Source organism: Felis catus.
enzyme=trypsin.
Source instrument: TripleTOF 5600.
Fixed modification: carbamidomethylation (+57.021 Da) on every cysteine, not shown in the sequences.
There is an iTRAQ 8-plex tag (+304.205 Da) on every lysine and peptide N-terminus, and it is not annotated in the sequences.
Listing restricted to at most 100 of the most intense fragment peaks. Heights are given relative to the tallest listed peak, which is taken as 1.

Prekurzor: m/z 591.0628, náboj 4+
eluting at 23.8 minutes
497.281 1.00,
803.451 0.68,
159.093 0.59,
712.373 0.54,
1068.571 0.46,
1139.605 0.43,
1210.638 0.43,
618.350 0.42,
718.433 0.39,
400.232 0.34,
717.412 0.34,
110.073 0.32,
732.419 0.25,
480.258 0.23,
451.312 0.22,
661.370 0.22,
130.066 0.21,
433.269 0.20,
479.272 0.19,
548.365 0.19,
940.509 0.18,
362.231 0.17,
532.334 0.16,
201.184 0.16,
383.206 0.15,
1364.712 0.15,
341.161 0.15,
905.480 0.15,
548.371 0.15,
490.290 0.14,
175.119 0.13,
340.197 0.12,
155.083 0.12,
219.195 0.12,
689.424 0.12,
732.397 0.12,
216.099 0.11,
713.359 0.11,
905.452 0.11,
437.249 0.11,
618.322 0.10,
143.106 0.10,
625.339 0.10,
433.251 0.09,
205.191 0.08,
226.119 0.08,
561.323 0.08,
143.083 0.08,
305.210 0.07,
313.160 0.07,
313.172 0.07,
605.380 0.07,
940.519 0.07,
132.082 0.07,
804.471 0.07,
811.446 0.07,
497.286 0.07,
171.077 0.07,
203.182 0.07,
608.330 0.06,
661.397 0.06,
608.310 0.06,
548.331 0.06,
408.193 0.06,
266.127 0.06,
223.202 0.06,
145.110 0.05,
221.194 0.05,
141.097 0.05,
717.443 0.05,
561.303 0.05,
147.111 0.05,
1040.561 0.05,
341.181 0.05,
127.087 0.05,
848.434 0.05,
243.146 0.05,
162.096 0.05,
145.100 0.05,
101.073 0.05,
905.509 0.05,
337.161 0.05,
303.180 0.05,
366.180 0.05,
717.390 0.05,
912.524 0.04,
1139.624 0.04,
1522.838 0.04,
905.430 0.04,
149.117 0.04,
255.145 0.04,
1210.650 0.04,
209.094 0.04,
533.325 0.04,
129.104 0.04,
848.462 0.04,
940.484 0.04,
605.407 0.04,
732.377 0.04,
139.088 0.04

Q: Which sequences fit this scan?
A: {"GAVEAAHQAAPGWVSQPPGAR": "almost certain, 99%"}

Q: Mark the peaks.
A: [(497.281, "y5"), (803.451, "b6"), (159.093, "W immonium"), (712.373, "y7"), (1068.571, "b8"), (1139.605, "b9"), (400.232, "y4"), (110.073, "H immonium"), (732.419, "b5"), (480.258, "y5-17"), (661.370, "b4"), (433.269, "b2"), (362.231, "b1"), (532.334, "b3"), (383.206, "y4-17"), (1364.712, "b12"), (341.161, "int. PGW"), (175.119, "y1"), (216.099, "int. SQ"), (625.339, "y6"), (226.119, "int. QP"), (305.210, "whole tag"), (313.172, "y6^2"), (940.519, "b7"), (811.446, "y8"), (608.310, "y6-17"), (561.303, "b9-18^2"), (337.161, "int. AHQ"), (303.180, "y3"), (1210.650, "b10")]

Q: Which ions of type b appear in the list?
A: b1, b2, b3, b4, b5, b6, b7, b8, b9, b10 and b12.

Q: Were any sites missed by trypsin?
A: None.